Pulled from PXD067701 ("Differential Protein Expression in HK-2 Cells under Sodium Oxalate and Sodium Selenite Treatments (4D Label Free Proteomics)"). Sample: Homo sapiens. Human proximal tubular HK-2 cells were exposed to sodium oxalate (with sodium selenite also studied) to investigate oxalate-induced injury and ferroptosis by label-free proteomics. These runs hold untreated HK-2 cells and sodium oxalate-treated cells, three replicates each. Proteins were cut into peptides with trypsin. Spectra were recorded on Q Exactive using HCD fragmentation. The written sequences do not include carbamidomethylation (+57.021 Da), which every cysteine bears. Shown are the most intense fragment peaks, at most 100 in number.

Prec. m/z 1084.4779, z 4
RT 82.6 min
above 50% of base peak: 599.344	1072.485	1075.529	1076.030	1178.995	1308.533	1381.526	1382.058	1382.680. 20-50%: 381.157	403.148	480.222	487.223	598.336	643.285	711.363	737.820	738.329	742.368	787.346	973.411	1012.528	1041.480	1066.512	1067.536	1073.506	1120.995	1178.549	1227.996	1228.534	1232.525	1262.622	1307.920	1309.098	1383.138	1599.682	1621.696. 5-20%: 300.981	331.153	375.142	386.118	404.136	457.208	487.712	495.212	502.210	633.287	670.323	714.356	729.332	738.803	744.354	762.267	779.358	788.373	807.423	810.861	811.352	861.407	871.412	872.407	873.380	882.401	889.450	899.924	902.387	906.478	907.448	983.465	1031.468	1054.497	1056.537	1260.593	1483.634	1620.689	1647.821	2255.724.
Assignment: DQHVYVCAVCQNVFCVDCDVFVHDSLHCCPGCIHK
ID confidence: probable, 90%
Modified residues: only the fixed ones; Formula: C182H272N54O56S7; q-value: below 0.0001; Neutral mass: 4333.882 Da; Order taken from the database: D1-H3, V6-C7, Q11-N12, F14-D17, C18-D19, V20-F21, D24-C29, P30-K35
Marked peaks: y6+ at 711.363; y12+ at 1483.634; y12+++ at 495.212; y13+ at 1620.689; y13++ at 810.861; y16++ at 983.465; y18++ at 1120.995; b3+ at 381.157; b4+ at 480.222; b5+ at 643.285; b7+ at 902.387; b8+ at 973.411; b9+ at 1072.485; b10+ at 1232.525; b12++ at 737.820; b13++ at 787.346; b21++ at 1308.533; b9-H2O+ at 1054.497; int. VCQN at 502.210; y13+ isotope at 1621.696